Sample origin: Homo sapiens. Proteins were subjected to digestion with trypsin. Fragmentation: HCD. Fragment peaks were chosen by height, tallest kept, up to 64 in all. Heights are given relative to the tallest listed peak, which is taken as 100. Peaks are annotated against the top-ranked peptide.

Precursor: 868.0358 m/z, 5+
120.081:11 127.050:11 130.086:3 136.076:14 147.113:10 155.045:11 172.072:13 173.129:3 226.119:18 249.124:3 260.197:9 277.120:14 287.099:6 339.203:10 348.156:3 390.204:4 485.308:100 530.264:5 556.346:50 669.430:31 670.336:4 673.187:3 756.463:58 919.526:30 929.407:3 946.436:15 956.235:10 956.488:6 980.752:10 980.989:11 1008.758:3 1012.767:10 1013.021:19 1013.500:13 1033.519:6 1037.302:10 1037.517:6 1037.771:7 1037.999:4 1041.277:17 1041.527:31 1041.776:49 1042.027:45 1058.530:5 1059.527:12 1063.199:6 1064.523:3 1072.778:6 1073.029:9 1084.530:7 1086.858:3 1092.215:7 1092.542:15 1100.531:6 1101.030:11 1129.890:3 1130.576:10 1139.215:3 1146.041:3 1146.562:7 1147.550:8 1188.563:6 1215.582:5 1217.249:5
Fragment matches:
| m/z | ion |
|---|---|
| 147.113 | y1 +K |
| 260.197 | y2 +I |
| 485.308 | y4 +PQ |
| 556.346 | y5 +A |
| 669.430 | y6 +L |
| 756.463 | y7 +S |
| 919.526 | y8 +Y |
| 130.086 | y1-NH3 |
| 287.099 | int GND |
| 339.203 | int PQI |
| 390.204 | int FEL |
| 120.081 | imm(F) |
| 136.076 | imm(Y) |
Proposed peptides:
#1 QVEIAQREGAKYVSHGATGKGNDQVRFELSC(+57.02)YSLAPQIK at M+1 (prob. 0.20)
#2 QVEIAQ(+0.98)REGAKYVSHGATGKGNDQVRFELSC(+57.02)YSLAPQIK (prob. 0.15)
#3 QVEIAQREGAKYVSHGATGKGN(+0.98)DQVRFELSC(+57.02)YSLAPQIK (prob. 0.10)
#4 QVEIAQREGAKYVSHGATGKGNDQ(+0.98)VRFELSC(+57.02)YSLAPQIK (prob. 0.05)
Observed mass: 4335.143 Da (M+1 peak)